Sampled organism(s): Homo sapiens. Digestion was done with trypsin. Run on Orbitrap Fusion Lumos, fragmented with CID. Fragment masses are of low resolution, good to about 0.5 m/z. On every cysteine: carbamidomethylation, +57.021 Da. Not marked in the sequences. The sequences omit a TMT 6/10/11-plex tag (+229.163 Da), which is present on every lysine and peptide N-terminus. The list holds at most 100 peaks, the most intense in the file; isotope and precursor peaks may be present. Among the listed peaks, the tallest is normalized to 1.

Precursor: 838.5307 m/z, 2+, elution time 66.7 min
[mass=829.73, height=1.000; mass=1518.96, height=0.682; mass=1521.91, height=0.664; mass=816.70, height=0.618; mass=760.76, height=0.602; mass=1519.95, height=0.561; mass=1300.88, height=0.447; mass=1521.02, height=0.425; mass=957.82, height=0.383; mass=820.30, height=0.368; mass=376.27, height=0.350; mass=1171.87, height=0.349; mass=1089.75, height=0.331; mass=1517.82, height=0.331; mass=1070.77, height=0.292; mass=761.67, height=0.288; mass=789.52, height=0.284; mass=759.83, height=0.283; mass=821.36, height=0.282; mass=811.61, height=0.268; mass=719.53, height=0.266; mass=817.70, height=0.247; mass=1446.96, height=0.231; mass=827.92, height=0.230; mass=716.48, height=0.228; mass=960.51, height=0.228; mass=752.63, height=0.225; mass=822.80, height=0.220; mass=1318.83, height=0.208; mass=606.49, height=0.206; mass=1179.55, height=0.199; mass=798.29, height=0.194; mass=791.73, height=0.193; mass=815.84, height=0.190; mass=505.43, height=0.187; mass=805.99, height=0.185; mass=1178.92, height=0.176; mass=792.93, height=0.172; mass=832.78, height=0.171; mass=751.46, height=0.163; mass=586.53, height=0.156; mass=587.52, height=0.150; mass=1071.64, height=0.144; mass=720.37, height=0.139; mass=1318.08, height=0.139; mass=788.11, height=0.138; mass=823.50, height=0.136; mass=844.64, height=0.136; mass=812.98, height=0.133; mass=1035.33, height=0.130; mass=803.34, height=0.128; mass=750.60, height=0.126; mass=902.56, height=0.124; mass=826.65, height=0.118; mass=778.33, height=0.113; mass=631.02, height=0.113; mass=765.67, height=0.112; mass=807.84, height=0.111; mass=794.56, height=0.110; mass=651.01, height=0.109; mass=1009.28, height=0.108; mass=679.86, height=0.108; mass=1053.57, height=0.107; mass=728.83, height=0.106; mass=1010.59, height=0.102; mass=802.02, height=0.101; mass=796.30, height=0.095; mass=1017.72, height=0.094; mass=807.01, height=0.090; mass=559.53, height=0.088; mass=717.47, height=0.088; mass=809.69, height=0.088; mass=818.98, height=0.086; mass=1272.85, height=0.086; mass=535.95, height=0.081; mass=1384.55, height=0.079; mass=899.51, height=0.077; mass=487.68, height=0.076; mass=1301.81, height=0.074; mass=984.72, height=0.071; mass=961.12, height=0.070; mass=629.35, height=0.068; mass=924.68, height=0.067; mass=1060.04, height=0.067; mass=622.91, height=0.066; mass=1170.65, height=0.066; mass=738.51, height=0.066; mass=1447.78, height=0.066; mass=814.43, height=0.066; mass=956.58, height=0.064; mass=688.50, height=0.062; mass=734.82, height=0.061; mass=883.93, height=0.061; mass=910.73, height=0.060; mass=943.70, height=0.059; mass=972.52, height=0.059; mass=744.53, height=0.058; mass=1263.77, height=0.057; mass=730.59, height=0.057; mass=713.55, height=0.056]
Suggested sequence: KEQILTEK
Confidence: firm, 99%
Modifications: only the fixed ones
Calculated mass: 1675.0489 Da
Error: -1.2 ppm
Bond coverage: 7 of 7
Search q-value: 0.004
From protein: Protein AHNAK2 (AHNAK2, Q8IVF2)
Residues the ladder does not order: none
Fragment annotation: 829.73 precursor-H2O++, 816.70 a3+, 1300.88 b7+, 957.82 b4+, 376.27 y1+, 1171.87 b6+, 1089.75 y7+, 1070.77 b5+, 719.53 y4+, 716.48 b2+, 606.49 y3+, 505.43 y2+, 587.52 b1+, 1071.64 b5+ isotope, 720.37 y4+ isotope, 844.64 b3+, 826.65 b3-H2O+, 559.53 a1+, 717.47 b2+ isotope, 1272.85 a7+, 1301.81 b7+ isotope, 688.50 a2+, 943.70 y6-NH3+